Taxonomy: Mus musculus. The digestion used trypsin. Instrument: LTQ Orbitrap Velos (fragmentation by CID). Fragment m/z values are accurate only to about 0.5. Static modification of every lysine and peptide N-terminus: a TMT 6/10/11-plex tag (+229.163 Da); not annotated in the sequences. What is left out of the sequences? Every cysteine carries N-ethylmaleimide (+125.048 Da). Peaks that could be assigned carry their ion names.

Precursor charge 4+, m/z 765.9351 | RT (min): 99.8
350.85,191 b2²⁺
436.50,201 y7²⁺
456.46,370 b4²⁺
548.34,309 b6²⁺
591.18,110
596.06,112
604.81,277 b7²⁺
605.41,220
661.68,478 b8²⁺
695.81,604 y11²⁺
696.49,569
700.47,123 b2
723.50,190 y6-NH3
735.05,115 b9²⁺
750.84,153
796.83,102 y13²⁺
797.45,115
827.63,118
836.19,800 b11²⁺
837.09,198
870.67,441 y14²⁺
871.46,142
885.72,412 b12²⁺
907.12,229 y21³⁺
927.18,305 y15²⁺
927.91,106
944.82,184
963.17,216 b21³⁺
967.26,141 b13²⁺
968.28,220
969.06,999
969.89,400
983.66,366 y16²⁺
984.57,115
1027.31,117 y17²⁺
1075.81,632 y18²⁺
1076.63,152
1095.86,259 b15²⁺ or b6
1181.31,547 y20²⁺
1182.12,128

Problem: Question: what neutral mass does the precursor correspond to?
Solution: 3059.711 Da. Working: subtract the proton mass 1.00728 from the m/z, then multiply by 4.

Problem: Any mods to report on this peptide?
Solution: Negative.

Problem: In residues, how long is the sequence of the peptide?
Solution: It contains 22 residues.

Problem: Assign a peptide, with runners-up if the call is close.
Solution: LKPNPSLLFSDVYQEMPAQLRR
Assignment confidence: near certain
Other candidates: none found

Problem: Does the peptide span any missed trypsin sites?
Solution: The peptide has 1, after R21.

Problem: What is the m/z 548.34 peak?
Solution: Identity of m/z 548.34: b6²⁺ - the first 6 residues (LKPNPS), charge 2+.

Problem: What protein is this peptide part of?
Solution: 2-oxoisovalerate dehydrogenase subunit alpha, mitochondrial (Bckdha, P50136), residues 398 to 419.